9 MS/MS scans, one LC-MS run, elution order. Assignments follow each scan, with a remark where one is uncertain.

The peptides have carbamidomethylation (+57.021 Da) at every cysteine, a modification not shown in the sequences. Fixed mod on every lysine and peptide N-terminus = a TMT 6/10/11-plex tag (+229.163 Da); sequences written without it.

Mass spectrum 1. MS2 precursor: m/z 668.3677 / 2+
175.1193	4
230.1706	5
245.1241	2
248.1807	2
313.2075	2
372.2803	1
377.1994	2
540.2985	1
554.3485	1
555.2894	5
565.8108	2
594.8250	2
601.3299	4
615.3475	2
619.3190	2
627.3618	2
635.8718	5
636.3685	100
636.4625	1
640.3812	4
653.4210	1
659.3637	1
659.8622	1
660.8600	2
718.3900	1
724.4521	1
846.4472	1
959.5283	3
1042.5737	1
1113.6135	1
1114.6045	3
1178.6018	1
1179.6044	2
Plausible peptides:
#1 M[+15.9949]LQVASQASR (confidence 0.90)
Calculated monoisotopic mass: 1334.7179 Da | Share of listed intensity explained: 75% | Bonds covered: 5 of 9 | Taxon: Rattus norvegicus | Precursor neutral mass: 1334.721 Da | Residues the ladder does not order: A5-S9
Annotated peaks: 175.1193 -> y1; 619.3190 -> y6; 718.3900 -> y7; 846.4472 -> y8; 959.5283 -> y9; 245.1241 -> y2-NH3; 554.3485 -> b3-CH4SO; 601.3299 -> b3-NH3; 653.4210 -> b4-CH4SO; 636.3685 -> precursor-CH4SO 2+; 659.3637 -> precursor-H2O 2+; 659.8622 -> precursor-NH3 2+; 230.1706 -> whole tag

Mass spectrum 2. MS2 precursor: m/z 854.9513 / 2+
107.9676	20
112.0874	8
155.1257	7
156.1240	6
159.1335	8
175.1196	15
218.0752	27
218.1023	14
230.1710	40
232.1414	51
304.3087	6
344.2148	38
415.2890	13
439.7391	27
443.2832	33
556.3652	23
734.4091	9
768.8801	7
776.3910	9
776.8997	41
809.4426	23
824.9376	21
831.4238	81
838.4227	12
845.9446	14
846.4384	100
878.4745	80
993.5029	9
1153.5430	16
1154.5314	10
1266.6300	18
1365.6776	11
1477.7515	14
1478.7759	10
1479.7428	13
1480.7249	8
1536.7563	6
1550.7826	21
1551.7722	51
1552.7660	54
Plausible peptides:
#1 NVICDKCEGR (confidence 0.99)
Calculated monoisotopic mass: 1707.8802 Da | Share of listed intensity explained: 61% | Bonds covered: 7 of 9 | Taxon: Rattus norvegicus | Precursor neutral mass: 1707.888 Da | Residues the ladder does not order: K6-E8
Annotated peaks: 175.1196 -> y1; 232.1414 -> y2; 878.4745 -> y5; 439.7391 -> y5 2+; 993.5029 -> y6; 1153.5430 -> y7; 1266.6300 -> y8; 1365.6776 -> y9; 344.2148 -> b1; 443.2832 -> b2; 556.3652 -> b3; 831.4238 -> b5; 1477.7515 -> b8; 415.2890 -> a2; 845.9446 -> precursor-H2O 2+; 846.4384 -> precursor-NH3 2+; 112.0874 -> R-NH3 immonium; 230.1710 -> whole tag

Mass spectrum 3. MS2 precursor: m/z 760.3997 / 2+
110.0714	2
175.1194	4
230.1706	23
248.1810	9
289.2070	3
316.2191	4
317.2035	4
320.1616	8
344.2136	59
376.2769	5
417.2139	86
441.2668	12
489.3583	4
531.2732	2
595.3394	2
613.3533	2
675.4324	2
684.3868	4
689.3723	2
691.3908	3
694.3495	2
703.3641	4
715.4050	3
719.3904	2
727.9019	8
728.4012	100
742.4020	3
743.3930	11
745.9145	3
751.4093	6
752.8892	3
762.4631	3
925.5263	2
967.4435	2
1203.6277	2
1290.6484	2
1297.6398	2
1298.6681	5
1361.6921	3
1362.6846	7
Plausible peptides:
#1 SMM[+15.9949]YSGELK (confidence 0.60)
#2 SM[+15.9949]MYSGELK (confidence 0.30)
Taxon: Rattus norvegicus | Precursor neutral mass: 1518.785 Da
Annotated peaks (best match): 376.2769 -> y1; 489.3583 -> y2; 675.4324 -> y4; 762.4631 -> y5; 925.5263 -> y6; 317.2035 -> b1; 694.3495 -> b4-CH4SO; 967.4435 -> b7-CH4SO; 289.2070 -> a1; 728.4012 -> precursor-CH4SO 2+; 751.4093 -> precursor-H2O 2+; 230.1706 -> whole tag

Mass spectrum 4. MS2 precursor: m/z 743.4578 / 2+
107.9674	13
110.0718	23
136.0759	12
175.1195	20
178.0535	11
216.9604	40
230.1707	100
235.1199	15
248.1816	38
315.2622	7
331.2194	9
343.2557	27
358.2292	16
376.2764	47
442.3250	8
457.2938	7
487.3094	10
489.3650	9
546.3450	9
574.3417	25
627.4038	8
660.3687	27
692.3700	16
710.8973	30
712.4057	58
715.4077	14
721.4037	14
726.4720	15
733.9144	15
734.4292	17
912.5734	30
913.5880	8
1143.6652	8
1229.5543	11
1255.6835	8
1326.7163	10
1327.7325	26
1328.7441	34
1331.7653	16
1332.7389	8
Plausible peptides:
#1 LGSSPPQTLK (confidence 0.99)
Calculated monoisotopic mass: 1484.8968 Da | Share of listed intensity explained: 33% | Bonds covered: 5 of 9 | Taxon: Rattus norvegicus | Precursor neutral mass: 1484.901 Da | Residues the ladder does not order: G2-S3, P5-T8
Annotated peaks: 376.2764 -> y1; 489.3650 -> y2; 912.5734 -> y6; 1143.6652 -> y9; 343.2557 -> b1; 487.3094 -> b3; 574.3417 -> b4; 315.2622 -> a1; 546.3450 -> a4; 230.1707 -> whole tag

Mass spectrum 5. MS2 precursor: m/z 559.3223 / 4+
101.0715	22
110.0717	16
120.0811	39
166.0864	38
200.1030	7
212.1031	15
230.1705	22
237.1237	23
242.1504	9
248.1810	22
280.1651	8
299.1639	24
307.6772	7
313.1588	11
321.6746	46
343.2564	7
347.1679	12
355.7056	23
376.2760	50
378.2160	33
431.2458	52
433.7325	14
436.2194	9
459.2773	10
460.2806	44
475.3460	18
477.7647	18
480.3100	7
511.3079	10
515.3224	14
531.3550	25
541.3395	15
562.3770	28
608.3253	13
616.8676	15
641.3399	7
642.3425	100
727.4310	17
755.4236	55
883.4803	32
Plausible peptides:
#1 KLMQCLPNSNDVK (confidence 0.90)
Calculated monoisotopic mass: 2233.2531 Da | Share of listed intensity explained: 14% | Bonds covered: 4 of 12 | Taxon: Rattus norvegicus | Precursor neutral mass: 2233.260 Da | Residues the ladder does not order: K1-Q4, C5-L6, P7-D11
Annotated peaks: 376.2760 -> y1; 475.3460 -> y2; 480.3100 -> b4 2+; 616.8676 -> b6 2+; 101.0715 -> Q immonium; 230.1705 -> whole tag

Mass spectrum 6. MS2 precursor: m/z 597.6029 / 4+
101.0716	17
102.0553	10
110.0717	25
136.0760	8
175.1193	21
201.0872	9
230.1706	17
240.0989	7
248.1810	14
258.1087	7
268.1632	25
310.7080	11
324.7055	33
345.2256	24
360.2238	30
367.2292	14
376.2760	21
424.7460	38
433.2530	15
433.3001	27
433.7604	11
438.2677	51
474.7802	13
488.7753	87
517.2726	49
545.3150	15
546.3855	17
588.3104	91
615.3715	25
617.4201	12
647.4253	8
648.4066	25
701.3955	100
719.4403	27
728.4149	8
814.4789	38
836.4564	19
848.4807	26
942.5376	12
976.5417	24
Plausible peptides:
#1 VKDM[+15.9949]APLPESEVALGK (confidence 0.90)
Calculated monoisotopic mass: 2386.3750 Da | Share of listed intensity explained: 16% | Bonds covered: 8 of 15 | Taxon: Rattus norvegicus | Precursor neutral mass: 2386.382 Da | Residues the ladder does not order: V1-M4, A5-L7, P8-E9, S10-E11
Annotated peaks: 376.2760 -> y1; 433.3001 -> y2; 546.3855 -> y3; 617.4201 -> y4; 474.7802 -> b4 2+; 615.3715 -> b7 2+; 728.4149 -> b9 2+; 836.4564 -> b11 2+; 102.0553 -> E immonium; 230.1706 -> whole tag
Apparently also in the isolation window: HAPLAEQILAGDAVR/3 at m/z 597.34, with 175.1193 -> y1; 345.2256 -> y3; 438.2677 -> b2; 517.2726 -> y5; 588.3104 -> y6; 648.4066 -> b4; 701.3955 -> y7; 719.4403 -> b5; 814.4789 -> y8; 848.4807 -> b6; 942.5376 -> y9; 976.5417 -> b7

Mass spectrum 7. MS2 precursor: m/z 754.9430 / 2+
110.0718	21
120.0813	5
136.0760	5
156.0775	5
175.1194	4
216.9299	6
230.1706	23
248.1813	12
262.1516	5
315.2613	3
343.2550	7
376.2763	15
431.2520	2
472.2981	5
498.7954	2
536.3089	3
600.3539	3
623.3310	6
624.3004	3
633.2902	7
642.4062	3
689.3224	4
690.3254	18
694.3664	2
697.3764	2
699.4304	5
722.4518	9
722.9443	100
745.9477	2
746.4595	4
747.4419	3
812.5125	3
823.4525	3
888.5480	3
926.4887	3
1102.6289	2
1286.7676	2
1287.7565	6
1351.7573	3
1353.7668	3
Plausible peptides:
#1 LEQVLSSM[+15.9949]K (confidence 0.90)
Calculated monoisotopic mass: 1507.8686 Da | Share of listed intensity explained: 53% | Bonds covered: 6 of 8 | Taxon: Rattus norvegicus | Precursor neutral mass: 1507.871 Da | Residues the ladder does not order: S6-M8
Annotated peaks: 376.2763 -> y1; 697.3764 -> y4; 343.2550 -> b1; 472.2981 -> b2; 600.3539 -> b3; 699.4304 -> b4; 812.5125 -> b5; 746.4595 -> y5-CH4SO; 1102.6289 -> y8-CH4SO; 315.2613 -> a1; 722.9443 -> precursor-CH4SO 2+; 230.1706 -> whole tag

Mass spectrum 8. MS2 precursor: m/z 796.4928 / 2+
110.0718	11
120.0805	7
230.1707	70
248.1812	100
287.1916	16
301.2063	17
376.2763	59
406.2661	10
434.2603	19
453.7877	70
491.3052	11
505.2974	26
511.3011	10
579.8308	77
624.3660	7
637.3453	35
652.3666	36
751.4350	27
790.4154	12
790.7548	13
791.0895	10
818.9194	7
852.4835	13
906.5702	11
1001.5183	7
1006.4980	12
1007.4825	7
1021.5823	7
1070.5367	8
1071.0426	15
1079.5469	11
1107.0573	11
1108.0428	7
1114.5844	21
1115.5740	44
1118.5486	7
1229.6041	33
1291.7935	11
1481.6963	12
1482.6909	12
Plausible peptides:
#1 APVVLIPQSPVSR (confidence 0.60)
#2 something else (confidence 0.40)
Precursor neutral mass: 1590.971 Da
Annotated peaks: 1291.7935 -> y12; 301.2063 -> b1; 230.1707 -> whole tag

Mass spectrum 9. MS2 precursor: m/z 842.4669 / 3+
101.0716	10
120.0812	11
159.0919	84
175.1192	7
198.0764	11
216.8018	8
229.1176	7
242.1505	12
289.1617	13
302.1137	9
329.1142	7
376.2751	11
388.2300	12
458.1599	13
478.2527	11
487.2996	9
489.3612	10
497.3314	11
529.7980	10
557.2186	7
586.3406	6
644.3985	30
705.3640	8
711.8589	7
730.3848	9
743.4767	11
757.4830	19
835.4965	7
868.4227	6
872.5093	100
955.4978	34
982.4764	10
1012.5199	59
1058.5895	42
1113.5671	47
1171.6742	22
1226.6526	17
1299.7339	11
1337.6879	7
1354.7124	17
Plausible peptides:
#1 GPLFIDWIQLTGPQNEVVNR (confidence 0.99)
Calculated monoisotopic mass: 2524.3641 Da | Share of listed intensity explained: 82% | Bonds covered: 15 of 19 | Taxon: Rattus norvegicus | Precursor neutral mass: 2524.379 Da | Residues the ladder does not order: G1-L3, P13-Q14, N15-E16
Annotated peaks: 175.1192 -> y1; 289.1617 -> y2; 388.2300 -> y3; 487.2996 -> y4; 730.3848 -> y6; 955.4978 -> y8; 478.2527 -> y8 2+; 1012.5199 -> y9; 1113.5671 -> y10; 1226.6526 -> y11; 1354.7124 -> y12; 497.3314 -> b3; 644.3985 -> b4; 757.4830 -> b5; 872.5093 -> b6; 1058.5895 -> b7; 1171.6742 -> b8; 1299.7339 -> b9; 1337.6879 -> y12-NH3; 229.1176 -> internal-ID; 242.1505 -> internal-IQ; 302.1137 -> internal-DW; 101.0716 -> Q immonium; 120.0812 -> F immonium; 159.0919 -> W immonium

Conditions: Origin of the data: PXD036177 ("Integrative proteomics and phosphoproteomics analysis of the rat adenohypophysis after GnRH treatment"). The material is from Rattus norvegicus. Recorded for this sample: material: adenohypophysis; multiplexed conditions: negative control and GnRH (gonadorelin) treated. Cleaved with trypsin. Data were collected with HCD fragmentation on Q Exactive HF.